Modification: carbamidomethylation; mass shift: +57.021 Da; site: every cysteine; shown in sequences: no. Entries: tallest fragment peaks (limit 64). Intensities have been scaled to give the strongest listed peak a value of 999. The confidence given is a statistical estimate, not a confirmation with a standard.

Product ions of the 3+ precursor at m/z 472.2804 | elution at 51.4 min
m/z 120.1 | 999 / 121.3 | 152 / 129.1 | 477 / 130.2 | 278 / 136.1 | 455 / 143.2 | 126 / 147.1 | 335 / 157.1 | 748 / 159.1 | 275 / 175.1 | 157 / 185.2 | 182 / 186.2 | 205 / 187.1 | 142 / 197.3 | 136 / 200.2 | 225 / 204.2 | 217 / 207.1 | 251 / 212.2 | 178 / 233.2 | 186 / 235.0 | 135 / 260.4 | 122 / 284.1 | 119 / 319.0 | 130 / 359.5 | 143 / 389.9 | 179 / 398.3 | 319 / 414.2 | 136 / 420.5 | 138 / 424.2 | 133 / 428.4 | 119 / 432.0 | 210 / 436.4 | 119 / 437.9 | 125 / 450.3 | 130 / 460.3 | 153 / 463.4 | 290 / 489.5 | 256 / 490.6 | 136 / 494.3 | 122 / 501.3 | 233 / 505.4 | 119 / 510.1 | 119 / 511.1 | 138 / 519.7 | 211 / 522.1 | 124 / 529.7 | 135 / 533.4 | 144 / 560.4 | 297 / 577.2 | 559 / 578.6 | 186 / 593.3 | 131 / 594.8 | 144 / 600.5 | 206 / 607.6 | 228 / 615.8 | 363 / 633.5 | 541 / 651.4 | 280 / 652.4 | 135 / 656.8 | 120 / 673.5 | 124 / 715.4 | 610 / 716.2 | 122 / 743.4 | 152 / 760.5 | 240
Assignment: LANLDKSLAGLATK (very high)
Molecular formula: C62H111N17O20
Intensity explained: 23%
Backbone bonds with an ion: 7 of 13
Precursor neutral mass: 1413.819 Da
Residues whose order the peaks leave open: N3-K6, G10-T13
Assignments: a2 at 157.1, y1-H2O at 129.1, y12++ at 615.8, y1 at 147.1, y6 at 560.4, y13++ at 651.4, y5 at 489.5, y8 at 760.5, b2 at 185.2, y7 at 673.5, b8++ at 428.4

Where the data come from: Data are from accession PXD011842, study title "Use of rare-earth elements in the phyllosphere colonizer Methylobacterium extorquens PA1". Taxonomy: Methylorubrum extorquens PA1. The digestion used trypsin. Spectra were recorded on Orbitrap Fusion using HCD fragmentation. Low-resolution MS/MS; allow 0.5 m/z on fragment masses.